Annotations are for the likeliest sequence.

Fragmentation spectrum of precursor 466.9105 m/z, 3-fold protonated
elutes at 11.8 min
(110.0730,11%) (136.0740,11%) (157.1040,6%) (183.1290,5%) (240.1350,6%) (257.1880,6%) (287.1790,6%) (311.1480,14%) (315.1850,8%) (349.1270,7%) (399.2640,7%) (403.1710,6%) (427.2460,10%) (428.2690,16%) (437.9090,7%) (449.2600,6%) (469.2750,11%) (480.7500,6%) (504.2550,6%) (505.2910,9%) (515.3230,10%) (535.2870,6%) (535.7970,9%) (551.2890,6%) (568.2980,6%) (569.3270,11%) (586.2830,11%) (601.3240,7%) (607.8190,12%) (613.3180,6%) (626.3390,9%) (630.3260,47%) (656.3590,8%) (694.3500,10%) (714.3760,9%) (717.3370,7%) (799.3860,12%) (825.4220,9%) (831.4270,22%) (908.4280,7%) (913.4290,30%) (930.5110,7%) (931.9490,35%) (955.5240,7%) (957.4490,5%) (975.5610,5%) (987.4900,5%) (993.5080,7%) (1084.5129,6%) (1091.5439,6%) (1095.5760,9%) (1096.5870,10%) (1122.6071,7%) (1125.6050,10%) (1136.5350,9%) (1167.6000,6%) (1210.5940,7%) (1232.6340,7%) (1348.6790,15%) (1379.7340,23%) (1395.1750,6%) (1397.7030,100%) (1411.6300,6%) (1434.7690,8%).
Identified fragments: 913.4290 [y8-NH3], 831.4270 [y7], 607.8190 [y11(2+)], 110.0730 [immonium H], 136.0740 [immonium Y], 694.3500 [y6], 656.3590 [y12(2+)], 930.5110 [y8], 1210.5940 [b11], 568.2980 [b6], 551.2890 [y10(2+)], 1084.5129 [y10-NH3], 987.4900 [y9]
What it could be:
1. SPLNGVHDRAYVA, firm
Chemical formula: C61H95N19O19
Calculated mass: 1397.7052 Da
Share of listed intensity explained: 19%
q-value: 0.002
From protein: Beta-galactosidase (GLB1, P16278)
Position in protein: 434-446
Organism: Homo sapiens
Order not fixed by the main ion series: D8-Y11, V12-A13

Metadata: The sample material stems from Homo sapiens. Sample conditions: run type: fraction series; strain: IHW09063; material: HLA-homozygous B lymphoblastoid cells; medium: RPMI with 15% fetal bovine serum and sodium pyruvate; extract: HLA-DQ-bound peptides (SPVL3 antibody affinity eluate); fraction: RP-HPLC fraction 18. No protease digestion was performed before the peptides were measured. Spectra were acquired on TripleTOF 5600.